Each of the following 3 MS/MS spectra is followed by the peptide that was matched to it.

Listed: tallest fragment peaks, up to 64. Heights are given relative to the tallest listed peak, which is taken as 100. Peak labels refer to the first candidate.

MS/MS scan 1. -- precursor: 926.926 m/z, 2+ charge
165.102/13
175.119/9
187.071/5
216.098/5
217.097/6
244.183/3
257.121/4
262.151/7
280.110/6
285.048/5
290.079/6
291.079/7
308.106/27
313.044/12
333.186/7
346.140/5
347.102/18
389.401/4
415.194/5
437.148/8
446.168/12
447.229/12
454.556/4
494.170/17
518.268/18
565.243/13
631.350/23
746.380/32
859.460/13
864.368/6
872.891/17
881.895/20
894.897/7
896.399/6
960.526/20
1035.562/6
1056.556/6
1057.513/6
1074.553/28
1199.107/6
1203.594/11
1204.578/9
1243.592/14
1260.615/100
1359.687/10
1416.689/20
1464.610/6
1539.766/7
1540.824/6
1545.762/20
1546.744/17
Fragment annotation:
| m/z | ion |
|---|---|
| 175.119 | y1 |
| 262.151 | y2 |
| 333.186 | y3 |
| 447.229 | y4 |
| 518.268 | y5 |
| 631.350 | y6 |
| 746.380 | y7 |
| 859.460 | y8 |
| 1074.553 | y10 |
| 1203.594 | y11 |
| 1260.615 | y12 |
| 1359.687 | y13 |
| 1545.762 | y15 |
| 308.106 | b2 |
| 437.148 | b3 |
| 494.170 | b4 |
| 1243.592 | y12-NH3 |
| 280.110 | a2 |
| 187.071 | internal-EG |
| 216.098 | internal-NT |
| 290.079 | internal-C[+57.0215]E |
| 347.102 | internal-C[+57.0215]EG |
| 446.168 | internal-C[+57.0215]EGV |
Likeliest peptide: FC[+57.0215]EGVGENTLDIANASR
Confidence in the match: 0.99
PTMs: carbamidomethylation on C2
Elemental formula: C76H121N23O29S
Theoretical neutral mass: 1851.8421 Da
Bonds covered: 14 of 16
Neutral mass: 1851.837 Da

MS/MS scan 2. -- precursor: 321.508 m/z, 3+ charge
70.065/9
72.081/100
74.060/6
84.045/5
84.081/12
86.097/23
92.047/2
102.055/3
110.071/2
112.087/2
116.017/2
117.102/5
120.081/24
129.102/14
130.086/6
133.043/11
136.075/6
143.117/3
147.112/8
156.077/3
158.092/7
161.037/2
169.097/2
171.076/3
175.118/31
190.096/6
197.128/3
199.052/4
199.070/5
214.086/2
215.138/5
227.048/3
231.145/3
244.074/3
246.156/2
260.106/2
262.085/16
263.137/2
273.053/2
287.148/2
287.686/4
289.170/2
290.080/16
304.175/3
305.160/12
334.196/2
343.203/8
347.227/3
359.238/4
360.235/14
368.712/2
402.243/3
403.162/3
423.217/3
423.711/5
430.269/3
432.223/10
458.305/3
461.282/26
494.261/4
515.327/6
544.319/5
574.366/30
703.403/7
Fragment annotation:
| m/z | ion |
|---|---|
| 175.118 | y1 |
| 360.235 | y3 |
| 461.282 | y4 |
| 231.145 | y4++ |
| 574.366 | y5 |
| 287.686 | y5++ |
| 703.403 | y6 |
| 432.223 | y7++ |
| 260.106 | b2 |
| 158.092 | y1-NH3 |
| 423.217 | y7-H2O++ |
| 423.711 | y7-NH3++ |
| 197.128 | internal-LT-H2O |
| 215.138 | internal-LT |
| 262.085 | internal-C[+57.0215]E-CO |
| 290.080 | internal-C[+57.0215]E |
| 403.162 | internal-C[+57.0215]EL |
| 72.081 | immonium V |
| 74.060 | immonium T |
| 84.045 | immonium E-H2O |
| 84.081 | immonium K-NH3 |
| 86.097 | immonium L/I |
| 102.055 | immonium E |
| 112.087 | immonium R-NH3 |
| 133.043 | immonium C(cam) |
Likeliest peptide: VC[+57.0215]ELTGKR
Confidence in the match: 0.95
PTMs: carbamidomethylation on C2
Elemental formula: C39H71N13O13S
Theoretical neutral mass: 961.5015 Da
Bonds covered: 6 of 7
Neutral mass: 961.502 Da

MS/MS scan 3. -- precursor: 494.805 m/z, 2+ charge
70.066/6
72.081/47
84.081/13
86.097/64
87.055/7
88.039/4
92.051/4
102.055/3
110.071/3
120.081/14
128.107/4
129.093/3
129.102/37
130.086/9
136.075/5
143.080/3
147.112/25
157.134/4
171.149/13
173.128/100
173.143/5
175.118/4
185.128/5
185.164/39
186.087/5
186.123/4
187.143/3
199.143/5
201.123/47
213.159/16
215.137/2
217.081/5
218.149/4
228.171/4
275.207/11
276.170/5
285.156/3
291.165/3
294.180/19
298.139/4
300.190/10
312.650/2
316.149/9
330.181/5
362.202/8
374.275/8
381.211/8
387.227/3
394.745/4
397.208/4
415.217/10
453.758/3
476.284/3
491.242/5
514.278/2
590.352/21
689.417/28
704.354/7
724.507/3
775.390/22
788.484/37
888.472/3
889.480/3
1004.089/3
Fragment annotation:
| m/z | ion |
|---|---|
| 147.112 | y1 |
| 275.207 | y2 |
| 374.275 | y3 |
| 590.352 | y5 |
| 689.417 | y6 |
| 788.484 | y7 |
| 394.745 | y7++ |
| 201.123 | b2 |
| 300.190 | b3 |
| 129.102 | y1-H2O |
| 130.086 | y1-NH3 |
| 173.128 | a2 |
| 171.149 | internal-VV-CO |
| 185.164 | internal-IV-CO |
| 199.143 | internal-VV |
| 213.159 | internal-IV |
| 217.081 | internal-SE |
| 228.171 | internal-VK |
| 298.139 | internal-VSE-H2O |
| 316.149 | internal-VSE |
| 415.217 | internal-VVSE |
| 72.081 | immonium V |
| 84.081 | immonium K-NH3 |
| 86.097 | immonium L/I |
| 102.055 | immonium E |
Likeliest peptide: SIVVSEVKK
Confidence in the match: 0.85
Alternatives: anything else 0.15
PTMs: none
Elemental formula: C44H81N11O14
Theoretical neutral mass: 987.5964 Da
Bonds covered: 6 of 8
Neutral mass: 987.595 Da

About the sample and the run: The peptides come from proteins digested with trypsin. Note that the data were acquired on Q Exactive with HCD fragmentation.